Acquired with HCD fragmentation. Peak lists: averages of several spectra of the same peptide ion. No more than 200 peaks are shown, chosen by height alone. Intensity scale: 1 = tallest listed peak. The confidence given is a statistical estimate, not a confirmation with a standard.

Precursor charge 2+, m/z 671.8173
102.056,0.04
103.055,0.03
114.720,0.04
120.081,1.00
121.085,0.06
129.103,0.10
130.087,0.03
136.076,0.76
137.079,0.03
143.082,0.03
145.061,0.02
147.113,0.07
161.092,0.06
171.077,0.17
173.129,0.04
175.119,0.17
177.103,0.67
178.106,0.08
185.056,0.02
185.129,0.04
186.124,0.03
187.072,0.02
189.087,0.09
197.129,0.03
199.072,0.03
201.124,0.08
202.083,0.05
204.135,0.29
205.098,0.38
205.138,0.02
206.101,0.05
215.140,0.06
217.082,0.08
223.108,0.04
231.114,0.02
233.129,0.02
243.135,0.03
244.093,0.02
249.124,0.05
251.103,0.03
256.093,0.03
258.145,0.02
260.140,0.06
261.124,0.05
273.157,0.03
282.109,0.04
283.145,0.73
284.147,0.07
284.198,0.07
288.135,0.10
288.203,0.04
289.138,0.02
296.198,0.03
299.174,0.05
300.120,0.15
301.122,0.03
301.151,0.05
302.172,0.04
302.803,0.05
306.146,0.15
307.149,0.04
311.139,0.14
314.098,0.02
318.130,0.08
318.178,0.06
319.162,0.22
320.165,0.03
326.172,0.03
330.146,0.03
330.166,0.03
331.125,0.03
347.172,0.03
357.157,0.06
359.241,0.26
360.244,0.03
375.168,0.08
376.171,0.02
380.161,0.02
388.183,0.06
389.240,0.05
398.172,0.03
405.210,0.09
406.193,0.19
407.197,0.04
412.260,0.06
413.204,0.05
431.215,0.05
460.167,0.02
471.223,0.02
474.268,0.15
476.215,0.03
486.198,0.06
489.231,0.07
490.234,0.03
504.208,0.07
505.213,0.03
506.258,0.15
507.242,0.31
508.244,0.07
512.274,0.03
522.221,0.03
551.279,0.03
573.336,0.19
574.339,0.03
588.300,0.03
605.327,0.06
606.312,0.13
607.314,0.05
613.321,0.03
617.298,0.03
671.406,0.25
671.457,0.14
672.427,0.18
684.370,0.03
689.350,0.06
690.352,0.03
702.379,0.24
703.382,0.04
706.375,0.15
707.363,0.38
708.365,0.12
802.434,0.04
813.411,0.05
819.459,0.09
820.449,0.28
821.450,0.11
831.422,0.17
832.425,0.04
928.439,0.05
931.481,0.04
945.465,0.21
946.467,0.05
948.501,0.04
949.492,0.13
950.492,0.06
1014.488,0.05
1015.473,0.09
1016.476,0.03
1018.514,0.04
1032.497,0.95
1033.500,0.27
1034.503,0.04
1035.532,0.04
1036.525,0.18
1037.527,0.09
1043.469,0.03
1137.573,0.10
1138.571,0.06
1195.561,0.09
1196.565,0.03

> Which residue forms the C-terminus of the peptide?
Arginine, R.

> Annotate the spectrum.
y1 +R at 175.119 | y2 +I at 288.203 | y3 +A at 359.241 | y4 +D at 474.268 | y5 +V at 573.336 | y6 +E at 702.379 | y7 +E at 831.422 | y8 +N at 945.465 | y9 +S at 1032.497 | y10 +Y at 1195.561 | b2 +FY at 311.139 | b3 +S at 398.172 | y6-H2O at 684.370 | y7-H2O at 813.411 | y8-NH3 at 928.439 | y9-H2O at 1014.488 | y9-NH3 at 1015.473 | b3-H2O at 380.161 | a2 at 283.145 | int AI at 185.129 | int DA at 187.072 | int SN at 202.083 | int YS-CO at 223.108 | int NE at 244.093 | int YS at 251.103 | int SNE at 331.125 | int SNEE at 460.167 | imm E at 102.056 | imm F at 120.081 | imm Y at 136.076 | imm F 13C at 121.085 | imm Y 13C at 137.079 | a2 13C at 284.147 | y3 13C at 360.244 | y5 13C at 574.339 | y6 13C at 703.382 | y7 13C at 832.425 | y8 13C at 946.467 | y9-NH3 13C at 1016.476 | y9 13C at 1033.500 | y9 13C2 at 1034.503 | y10 13C at 1196.565

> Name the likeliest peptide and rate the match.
{"FYSNEEVDAIR": "99%"}

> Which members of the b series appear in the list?
b2 and b3.

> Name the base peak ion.
Ion: imm F. m/z: 120.081. Corresponds to the immonium ion of phenylalanine.